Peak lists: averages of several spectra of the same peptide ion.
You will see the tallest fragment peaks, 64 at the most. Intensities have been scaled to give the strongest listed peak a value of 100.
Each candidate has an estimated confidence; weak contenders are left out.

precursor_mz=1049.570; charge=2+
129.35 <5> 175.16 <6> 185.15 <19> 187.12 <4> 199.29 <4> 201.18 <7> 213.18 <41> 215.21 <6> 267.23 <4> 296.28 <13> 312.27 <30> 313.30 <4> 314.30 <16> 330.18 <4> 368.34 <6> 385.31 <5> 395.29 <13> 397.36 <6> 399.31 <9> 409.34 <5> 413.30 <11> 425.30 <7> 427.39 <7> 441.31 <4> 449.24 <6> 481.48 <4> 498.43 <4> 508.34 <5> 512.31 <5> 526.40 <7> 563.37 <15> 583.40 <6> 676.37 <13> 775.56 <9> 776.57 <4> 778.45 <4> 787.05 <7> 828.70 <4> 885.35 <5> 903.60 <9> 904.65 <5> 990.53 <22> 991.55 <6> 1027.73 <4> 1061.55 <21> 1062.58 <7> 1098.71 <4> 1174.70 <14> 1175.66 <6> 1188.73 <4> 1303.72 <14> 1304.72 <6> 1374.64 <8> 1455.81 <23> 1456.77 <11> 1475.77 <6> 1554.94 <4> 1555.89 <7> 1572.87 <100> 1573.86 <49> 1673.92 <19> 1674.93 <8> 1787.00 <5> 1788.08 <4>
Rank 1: VIVLTPTAELASQVLNNC[Carbamidomethyl]R
Confidence: high, 99%
Alternatives: n/a
PTMs: carbamidomethylation on C18 | Elemental formula: C90H156N26O29S | Calculated mass: 2097.1252 Da | Matched intensity: 71% | Order not shown by the fragments: V1-I2, N17-C18
Peak labels:
m/z 175.16: y(1)
m/z 449.24: y(3)
m/z 563.37: y(4)
m/z 676.37: y(5)
m/z 775.56: y(6)
m/z 903.60: y(7)
m/z 990.53: y(8)
m/z 1061.55: y(9)
m/z 1174.70: y(10)
m/z 1303.72: y(11)
m/z 1374.64: y(12)
m/z 1475.77: y(13)
m/z 1572.87: y(14)
m/z 787.05: y(14) 2+
m/z 1673.92: y(15)
m/z 1787.00: y(16)
m/z 213.18: b(2)
m/z 312.27: b(3)
m/z 425.30: b(4)
m/z 526.40: b(5)
m/z 1554.94: y(14)-H2O
m/z 1555.89: y(14)-NH3
m/z 508.34: b(5)-H2O
m/z 185.15: a(2)
m/z 397.36: a(4)
m/z 498.43: a(5)
m/z 776.57: y(6) M+1
m/z 904.65: y(7) M+1
m/z 991.55: y(8) M+1
m/z 1062.58: y(9) M+1
m/z 1175.66: y(10) M+1
m/z 1304.72: y(11) M+1
m/z 1573.86: y(14) M+1
m/z 1674.93: y(15) M+1
m/z 1788.08: y(16) M+1

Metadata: The sample was taken from Zea mays. The data were collected using HCD fragmentation. MS2 resolution: low (0.5 m/z tolerance).